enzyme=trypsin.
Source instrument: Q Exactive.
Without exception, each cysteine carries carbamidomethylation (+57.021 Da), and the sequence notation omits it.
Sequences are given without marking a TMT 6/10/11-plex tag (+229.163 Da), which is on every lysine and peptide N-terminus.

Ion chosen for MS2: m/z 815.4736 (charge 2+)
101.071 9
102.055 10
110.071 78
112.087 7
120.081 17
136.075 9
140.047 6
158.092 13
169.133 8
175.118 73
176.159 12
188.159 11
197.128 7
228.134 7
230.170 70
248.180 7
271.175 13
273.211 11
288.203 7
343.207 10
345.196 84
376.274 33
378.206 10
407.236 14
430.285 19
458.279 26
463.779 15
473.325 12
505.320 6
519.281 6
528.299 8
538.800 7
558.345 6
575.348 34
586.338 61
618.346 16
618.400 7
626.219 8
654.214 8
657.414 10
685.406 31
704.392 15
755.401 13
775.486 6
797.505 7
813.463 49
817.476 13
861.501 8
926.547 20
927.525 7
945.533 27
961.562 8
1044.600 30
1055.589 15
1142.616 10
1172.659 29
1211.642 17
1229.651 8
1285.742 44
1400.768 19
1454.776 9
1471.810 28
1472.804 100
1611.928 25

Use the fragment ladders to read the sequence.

Converting the precursor at m/z 815.4736 (2+) to neutral mass gives 1628.933 Da.

y ladder as read from the C-terminus, with water plus a proton (19.018) as the base:
y1 175.118: +156.100 = R
y2 288.203: +113.085 = L/I
y(n) 575.348: +287.145 = a gap that could be M + R, or T + W
y(n) 704.392: +129.044 = E
y(n) 817.476: +113.084 = L/I
y(n) 945.533: +128.057 = Q
y(n) 1044.600: +99.067 = V
y(n) 1172.659: +128.059 = Q
y(n) 1285.742: +113.083 = L/I
Subtracting the last y ion from MH+: 344.20 = D with the terminal +229.16

The b series is read from the N-terminus and starts from a proton (1.007):
b1 345.196: +344.189 = D with the terminal +229.16
b2 458.279: +113.083 = L/I
b3 586.338: +128.059 = Q
b4 685.406: +99.068 = V
b5 813.463: +128.057 = Q
b6 926.547: +113.084 = L/I
b7 1055.589: +129.042 = E
b8 1142.616: +87.027 = S
b9 1229.651: +87.035 = S
Gap between the last b ion and the whole peptide (MH+, less water): 382.28 = an open gap

From b 1229.651, y 288.203 and the neutral mass: 113.09 = L/I

DIQVQIESSILR, calculated mass 1628.930 Da, is the peptide that was matched. Caveat: nothing in these steps tells L from I.

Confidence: 99%
Explained peaks:
- 345.196: b1
- 175.118: y1
- 230.170: intact tag
- 586.338: b3
- 813.463: b5
- 1285.742: y11
- 575.348: y5
- 685.406: b4
- 1044.600: y9
- 1172.659: y10
- 945.533: y8
- 458.279: b2
- 926.547: b6
- 430.285: a2
- 1211.642: b9-H2O
- 1055.589: b7
- 704.392: y6
- 271.175: y2-NH3
- 158.092: y1-NH3
- 817.476: y7
- 102.055: Imm-E
- 657.414: a4
- 1142.616: b8
- 101.071: Imm-Q
- 1229.651: b9
- 228.134: internal-QV
- 927.525: y8-H2O
- 112.087: Imm-R-NH3
- 288.203: y2
- 558.345: a3